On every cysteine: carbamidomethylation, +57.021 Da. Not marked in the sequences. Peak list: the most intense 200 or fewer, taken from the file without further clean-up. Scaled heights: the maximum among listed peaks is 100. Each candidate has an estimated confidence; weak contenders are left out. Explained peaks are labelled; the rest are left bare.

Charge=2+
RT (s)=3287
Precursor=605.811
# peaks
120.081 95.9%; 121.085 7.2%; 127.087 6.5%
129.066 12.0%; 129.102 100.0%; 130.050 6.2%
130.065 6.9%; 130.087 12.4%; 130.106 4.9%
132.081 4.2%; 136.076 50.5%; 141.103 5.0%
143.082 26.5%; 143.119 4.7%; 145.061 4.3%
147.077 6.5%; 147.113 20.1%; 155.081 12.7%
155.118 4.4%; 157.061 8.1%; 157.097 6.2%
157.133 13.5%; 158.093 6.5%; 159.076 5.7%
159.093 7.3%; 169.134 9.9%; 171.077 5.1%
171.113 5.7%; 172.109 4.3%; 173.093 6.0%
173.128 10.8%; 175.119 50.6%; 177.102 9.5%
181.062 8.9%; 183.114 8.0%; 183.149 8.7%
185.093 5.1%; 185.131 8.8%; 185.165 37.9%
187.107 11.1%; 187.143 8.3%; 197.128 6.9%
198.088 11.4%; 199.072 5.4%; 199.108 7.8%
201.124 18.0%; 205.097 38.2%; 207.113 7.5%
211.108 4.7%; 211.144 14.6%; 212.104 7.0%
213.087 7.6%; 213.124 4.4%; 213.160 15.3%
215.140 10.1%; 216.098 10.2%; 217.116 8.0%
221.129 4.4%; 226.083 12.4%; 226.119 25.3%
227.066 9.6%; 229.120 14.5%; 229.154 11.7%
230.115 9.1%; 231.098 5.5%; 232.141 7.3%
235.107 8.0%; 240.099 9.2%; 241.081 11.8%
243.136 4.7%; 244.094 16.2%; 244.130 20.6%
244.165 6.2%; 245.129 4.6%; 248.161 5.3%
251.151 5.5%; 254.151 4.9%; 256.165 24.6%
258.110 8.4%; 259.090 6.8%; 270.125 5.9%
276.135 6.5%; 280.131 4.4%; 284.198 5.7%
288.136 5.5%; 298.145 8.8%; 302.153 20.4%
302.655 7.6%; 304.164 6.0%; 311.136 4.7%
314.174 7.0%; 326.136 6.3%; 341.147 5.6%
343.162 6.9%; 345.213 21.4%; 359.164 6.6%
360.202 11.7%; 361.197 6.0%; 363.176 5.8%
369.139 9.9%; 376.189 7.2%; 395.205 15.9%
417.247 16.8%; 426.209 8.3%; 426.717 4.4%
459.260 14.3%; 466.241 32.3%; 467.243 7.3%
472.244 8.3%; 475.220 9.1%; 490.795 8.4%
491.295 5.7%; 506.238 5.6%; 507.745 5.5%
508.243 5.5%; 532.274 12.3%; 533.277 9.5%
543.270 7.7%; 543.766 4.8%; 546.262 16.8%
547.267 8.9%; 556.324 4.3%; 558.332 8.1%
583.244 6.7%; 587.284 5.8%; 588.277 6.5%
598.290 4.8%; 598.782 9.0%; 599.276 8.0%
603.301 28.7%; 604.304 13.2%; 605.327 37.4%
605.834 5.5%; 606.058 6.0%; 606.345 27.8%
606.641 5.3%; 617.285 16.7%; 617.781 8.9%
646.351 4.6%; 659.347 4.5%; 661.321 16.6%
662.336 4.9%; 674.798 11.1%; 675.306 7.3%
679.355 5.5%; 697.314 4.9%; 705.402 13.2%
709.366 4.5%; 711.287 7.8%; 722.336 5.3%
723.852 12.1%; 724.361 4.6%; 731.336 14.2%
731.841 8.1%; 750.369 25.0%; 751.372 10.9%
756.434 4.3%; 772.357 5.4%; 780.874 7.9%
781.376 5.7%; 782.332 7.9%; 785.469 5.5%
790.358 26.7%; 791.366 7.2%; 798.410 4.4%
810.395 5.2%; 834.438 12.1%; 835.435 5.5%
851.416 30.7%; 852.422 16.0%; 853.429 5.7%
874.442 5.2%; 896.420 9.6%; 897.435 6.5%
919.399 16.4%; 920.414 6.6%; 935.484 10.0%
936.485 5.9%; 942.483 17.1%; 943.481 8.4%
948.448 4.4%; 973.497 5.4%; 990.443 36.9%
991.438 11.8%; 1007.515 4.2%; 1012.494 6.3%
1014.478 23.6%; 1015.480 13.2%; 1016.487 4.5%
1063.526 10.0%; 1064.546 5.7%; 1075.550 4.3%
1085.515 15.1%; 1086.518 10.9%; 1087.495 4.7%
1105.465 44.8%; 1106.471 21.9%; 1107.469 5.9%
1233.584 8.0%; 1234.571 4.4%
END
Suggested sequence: no confident match
Measured neutral mass: 1209.607 Da

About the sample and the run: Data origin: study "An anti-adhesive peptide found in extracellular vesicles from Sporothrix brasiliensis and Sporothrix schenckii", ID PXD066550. Biological source: Sporothrix sp. Protein cleavage by trypsin. MS instrument: Orbitrap Exploris 480 | fragmentation: HCD.